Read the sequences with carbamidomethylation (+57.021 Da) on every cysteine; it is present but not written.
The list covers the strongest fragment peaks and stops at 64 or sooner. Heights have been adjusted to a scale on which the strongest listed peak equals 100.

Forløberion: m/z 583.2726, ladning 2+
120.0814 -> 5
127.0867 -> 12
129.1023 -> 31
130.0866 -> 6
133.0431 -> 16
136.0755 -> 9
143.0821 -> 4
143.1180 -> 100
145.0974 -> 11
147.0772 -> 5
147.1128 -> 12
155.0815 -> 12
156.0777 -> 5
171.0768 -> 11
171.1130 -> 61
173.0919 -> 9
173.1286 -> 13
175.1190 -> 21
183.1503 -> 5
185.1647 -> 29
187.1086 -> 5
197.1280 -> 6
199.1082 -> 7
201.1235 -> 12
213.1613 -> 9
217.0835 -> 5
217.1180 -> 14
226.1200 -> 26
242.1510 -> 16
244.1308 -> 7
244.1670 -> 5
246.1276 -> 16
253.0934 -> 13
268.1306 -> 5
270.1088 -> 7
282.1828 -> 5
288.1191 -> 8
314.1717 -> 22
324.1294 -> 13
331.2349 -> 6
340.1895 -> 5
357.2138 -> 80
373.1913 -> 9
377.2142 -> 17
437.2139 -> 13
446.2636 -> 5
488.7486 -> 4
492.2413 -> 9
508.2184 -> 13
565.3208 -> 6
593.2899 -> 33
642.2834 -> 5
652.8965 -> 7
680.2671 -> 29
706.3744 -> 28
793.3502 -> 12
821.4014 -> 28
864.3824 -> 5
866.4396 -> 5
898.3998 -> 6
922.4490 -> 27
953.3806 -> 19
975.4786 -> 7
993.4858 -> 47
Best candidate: LVCIGDSGCGK (confidence 90%)
Modifications: only the fixed ones | Molecular formula: C46H80N14O17S2 | Precursor mass error: +3.4 ppm | Matched intensity: 19% | Backbone bonds with an ion: 5 of 10 | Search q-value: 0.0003 | Precursor neutral mass: 1164.531 Da | Residues whose order the peaks leave open: L1-V2, G5-D6, S7-G10
Peak labels:
129.1023	y1-H2O
185.1647	a2
680.2671	y7
953.3806	y9
133.0431	immonium C(cam)
508.2184	y5
793.3502	y8
147.1128	y1
373.1913	b3
213.1613	b2
130.0866	y1-NH3
187.1086	y2-NH3

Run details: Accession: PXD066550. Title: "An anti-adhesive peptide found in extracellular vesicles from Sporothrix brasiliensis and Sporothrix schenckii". This one is from Sporothrix sp. Digestion of the proteins employed trypsin. Fragmentation was carried out by HCD, with Orbitrap Exploris 480 as the instrument.